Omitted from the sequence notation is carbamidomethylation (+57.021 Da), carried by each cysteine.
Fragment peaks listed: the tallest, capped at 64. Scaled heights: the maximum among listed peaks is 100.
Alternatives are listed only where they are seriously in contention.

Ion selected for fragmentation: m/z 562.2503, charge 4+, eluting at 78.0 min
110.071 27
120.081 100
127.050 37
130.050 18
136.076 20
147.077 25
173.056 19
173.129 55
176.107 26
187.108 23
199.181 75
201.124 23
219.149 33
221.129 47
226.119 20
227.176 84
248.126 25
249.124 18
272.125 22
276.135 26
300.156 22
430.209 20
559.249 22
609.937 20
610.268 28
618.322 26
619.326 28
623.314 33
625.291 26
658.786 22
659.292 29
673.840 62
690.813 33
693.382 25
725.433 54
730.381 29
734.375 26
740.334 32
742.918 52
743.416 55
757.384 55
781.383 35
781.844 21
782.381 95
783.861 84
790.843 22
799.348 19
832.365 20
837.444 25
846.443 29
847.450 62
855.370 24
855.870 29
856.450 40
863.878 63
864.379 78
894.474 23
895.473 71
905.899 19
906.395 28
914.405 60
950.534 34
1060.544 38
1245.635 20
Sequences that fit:
1) GDVFTCSVMHEALHNHYTQ [0.99]
PTMs: only the fixed ones
Chemical formula: C96H140N28O31S2
Calculated monoisotopic mass: 2244.9681 Da
Backbone bonds with an ion: 10 of 18
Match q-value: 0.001
Specificity: one end was not made by the enzyme
Stretches of unproven order: G1-D2, S7-V8, H10-L13, H14-Y17
Fragment matches:
110.071 → imm(H)
120.081 → imm(F)
130.050 → y1-NH3
136.076 → imm(Y)
147.077 → y1
173.056 → b2
248.126 → y2
272.125 → b3
609.937 → y15 3+
610.268 → y15 3+ isotope
625.291 → y10 2+
658.786 → b12-H2O 2+
659.292 → b12-H2O 2+ isotope
690.813 → y11 2+
783.861 → y13 2+
799.348 → y6
855.370 → y14-NH3 2+
855.870 → y14-NH3 2+ isotope
863.878 → y14 2+
864.379 → y14 2+ isotope
905.899 → y15-NH3 2+
906.395 → y15-NH3 2+ isotope
914.405 → y15 2+

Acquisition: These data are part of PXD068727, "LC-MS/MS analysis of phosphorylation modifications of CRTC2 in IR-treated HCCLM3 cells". The sample under study is from Homo sapiens. The sample: strain: HCCLM3; material: cells; treatment: ionizing irradiation; extract: CRTC2 pull-down, tryptic digest. Protein digestion was performed with trypsin. Fragmentation: HCD; instrument: Orbitrap Eclipse.